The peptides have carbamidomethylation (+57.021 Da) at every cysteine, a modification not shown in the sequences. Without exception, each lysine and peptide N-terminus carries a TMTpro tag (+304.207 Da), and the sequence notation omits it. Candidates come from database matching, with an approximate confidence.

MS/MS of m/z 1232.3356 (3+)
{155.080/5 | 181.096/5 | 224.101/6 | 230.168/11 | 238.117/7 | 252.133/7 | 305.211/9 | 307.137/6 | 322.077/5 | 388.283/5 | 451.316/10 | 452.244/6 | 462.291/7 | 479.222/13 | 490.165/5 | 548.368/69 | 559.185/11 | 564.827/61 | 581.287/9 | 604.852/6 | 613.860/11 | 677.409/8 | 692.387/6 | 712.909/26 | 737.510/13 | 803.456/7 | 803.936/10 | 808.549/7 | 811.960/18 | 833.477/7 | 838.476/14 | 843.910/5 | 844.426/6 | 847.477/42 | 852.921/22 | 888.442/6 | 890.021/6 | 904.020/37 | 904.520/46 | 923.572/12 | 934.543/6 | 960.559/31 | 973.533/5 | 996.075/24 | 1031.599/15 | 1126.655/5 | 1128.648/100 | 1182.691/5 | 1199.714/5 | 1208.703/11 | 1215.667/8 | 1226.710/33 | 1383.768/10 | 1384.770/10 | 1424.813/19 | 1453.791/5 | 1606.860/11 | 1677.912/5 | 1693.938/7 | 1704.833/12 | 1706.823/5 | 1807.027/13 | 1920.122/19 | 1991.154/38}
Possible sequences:
1) KADTTTPTPTAILAPGS[+79.9663]PASPPGSLEPK, probability 0.99
Monoisotopic mass: 3694.0052 Da; Backbone bonds with an ion: 17 of 27; Protein: Bromodomain-containing protein 2 (BRD2, P25440); Protein's organism: Homo sapiens
Fragment ions: 155.080: int(PG); 252.133: int(PPG); 305.211: cleaved tag; 322.077: int(PGS[+79.9663]); 451.316: y1; 452.244: int(PPGSL); 462.291: b3²⁺; 490.165: int(PGS[+79.9663]PA); 548.368: y2; 564.827: y8²⁺; 581.287: int(PPGSLE); 604.852: b6-H2O²⁺; 613.860: b6²⁺; 677.409: y3; 692.387: y11²⁺; 712.909: b8²⁺; 737.510: b1; 803.936: y14-H3PO4²⁺; 808.549: b2; 811.960: b10²⁺; 838.476: b11-H2O²⁺; 843.910: y14-H2O²⁺; 847.477: b11²⁺; 852.921: y14²⁺; 888.442: y15²⁺; 904.020: b12²⁺; 904.520: b12²⁺+i; 923.572: b3; 934.543: y6; 960.559: b13²⁺; 996.075: b14²⁺; 1031.599: y7; 1128.648: y8; 1208.703: b6-H2O; 1226.710: b6; 1383.768: y11; 1384.770: y11+i; 1424.813: b8; 1606.860: y14-H3PO4; 1677.912: y15-H3PO4; 1693.938: b11; 1704.833: y14; 1807.027: b12; 1920.122: b13; 1991.154: b14

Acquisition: Organisms in this study: Homo sapiens and Bos taurus. Sample conditions: strain: Expi293; material: cell line tryptic peptides; treatment: pooled quench conditions; extract: phosphopeptide enriched (Zr IMAC); pooled channels: Tris, hydroxylamine, methylamine quench. The peptides come from proteins digested with trypsin. Which instrument and fragmentation? Orbitrap Ascend and HCD.